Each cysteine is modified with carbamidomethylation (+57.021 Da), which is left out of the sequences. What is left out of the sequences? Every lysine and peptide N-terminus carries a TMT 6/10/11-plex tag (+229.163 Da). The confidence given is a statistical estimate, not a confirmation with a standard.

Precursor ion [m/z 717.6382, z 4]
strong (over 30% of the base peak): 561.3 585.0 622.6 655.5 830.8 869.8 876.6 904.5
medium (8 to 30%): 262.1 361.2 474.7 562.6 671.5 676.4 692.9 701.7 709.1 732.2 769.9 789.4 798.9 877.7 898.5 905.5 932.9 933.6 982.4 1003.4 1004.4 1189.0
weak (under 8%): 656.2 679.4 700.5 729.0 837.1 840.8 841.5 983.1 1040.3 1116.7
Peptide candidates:
* KTPES[+79.9663]FLGPNAALVDLDSLVSR [50%]
* KT[+79.9663]PESFLGPNAALVDLDSLVSR [50%]
Protein: Epsin-1 (Epn1, Q80VP1)
Species: Mus musculus
Precursor neutral mass: 2866.524 Da
Peak labels (first sequence):
262.1,y2+
361.2,y3+
561.3,y5+
622.6,b7-H3PO4++
671.5,b7++ or b2-NH3+
676.4,y6+
789.4,y7+
840.8,b11++
876.6,b12++
904.5,y8+
905.5,y8+ M+1
932.9,b13++
982.4,b14++
1003.4,y9+
1004.4,y9+ M+1
1040.3,b15++
1116.7,y10+
1189.0,b18-H2O++ or b18-NH3++

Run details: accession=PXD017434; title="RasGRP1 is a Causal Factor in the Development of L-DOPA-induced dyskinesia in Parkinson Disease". The sample was obtained from Mus musculus. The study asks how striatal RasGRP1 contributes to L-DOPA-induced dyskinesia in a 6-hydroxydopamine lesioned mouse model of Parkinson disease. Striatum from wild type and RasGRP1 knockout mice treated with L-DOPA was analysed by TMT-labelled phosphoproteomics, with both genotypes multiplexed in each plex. Proteins were proteolysed with trypsin. Spectra were acquired by CID fragmentation; the instrument was Orbitrap Fusion. Expect fragment mass errors of up to 0.5 m/z.